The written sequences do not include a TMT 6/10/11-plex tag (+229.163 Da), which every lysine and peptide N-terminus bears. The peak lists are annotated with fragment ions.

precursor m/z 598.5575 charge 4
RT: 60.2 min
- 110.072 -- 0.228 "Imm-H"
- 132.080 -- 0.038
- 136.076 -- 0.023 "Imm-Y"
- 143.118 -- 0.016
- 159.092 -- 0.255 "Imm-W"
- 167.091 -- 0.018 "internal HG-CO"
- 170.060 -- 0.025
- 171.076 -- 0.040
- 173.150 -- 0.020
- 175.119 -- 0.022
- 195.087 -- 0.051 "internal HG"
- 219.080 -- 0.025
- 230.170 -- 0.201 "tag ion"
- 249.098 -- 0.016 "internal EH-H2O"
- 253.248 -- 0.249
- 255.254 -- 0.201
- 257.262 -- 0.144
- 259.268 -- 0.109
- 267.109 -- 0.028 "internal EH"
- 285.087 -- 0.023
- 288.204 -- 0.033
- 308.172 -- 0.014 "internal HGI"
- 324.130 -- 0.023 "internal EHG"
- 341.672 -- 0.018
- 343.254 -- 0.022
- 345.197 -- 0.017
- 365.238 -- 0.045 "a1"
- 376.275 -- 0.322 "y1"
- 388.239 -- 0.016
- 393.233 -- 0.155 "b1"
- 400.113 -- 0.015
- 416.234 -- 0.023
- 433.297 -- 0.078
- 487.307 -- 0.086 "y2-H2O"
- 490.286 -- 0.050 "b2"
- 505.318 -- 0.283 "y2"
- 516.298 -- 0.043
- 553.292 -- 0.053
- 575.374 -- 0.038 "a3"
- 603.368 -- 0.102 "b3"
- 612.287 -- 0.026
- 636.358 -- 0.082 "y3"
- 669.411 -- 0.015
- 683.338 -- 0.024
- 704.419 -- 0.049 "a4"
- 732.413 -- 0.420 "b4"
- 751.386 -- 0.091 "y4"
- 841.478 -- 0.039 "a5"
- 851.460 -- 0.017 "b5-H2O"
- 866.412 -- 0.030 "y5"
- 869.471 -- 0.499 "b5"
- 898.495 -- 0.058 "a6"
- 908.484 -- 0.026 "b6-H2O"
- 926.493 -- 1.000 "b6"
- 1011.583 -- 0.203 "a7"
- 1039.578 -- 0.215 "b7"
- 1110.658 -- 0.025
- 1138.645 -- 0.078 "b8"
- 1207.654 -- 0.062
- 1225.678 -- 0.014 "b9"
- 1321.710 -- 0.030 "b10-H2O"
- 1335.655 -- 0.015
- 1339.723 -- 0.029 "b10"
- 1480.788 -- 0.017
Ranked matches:
* YPIEHGIVSNWDDMEK, probability 99%
PTMs: only the fixed ones | Chemical formula: C102[13C]8H165N23[15N]2O32S | Monoisotopic mass: 2390.1982 Da | Precursor mass error: +1.1 ppm | Bond coverage: 15 of 15 | Measured neutral mass: 2390.201 Da | Residues the ladder does not order: none

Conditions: The sample was prepared from Lathyrus oleraceus subsp. oleraceus. Experimental condition: material: seed protein isolate. Cleaved with trypsin. Acquisition instrument: Q Exactive.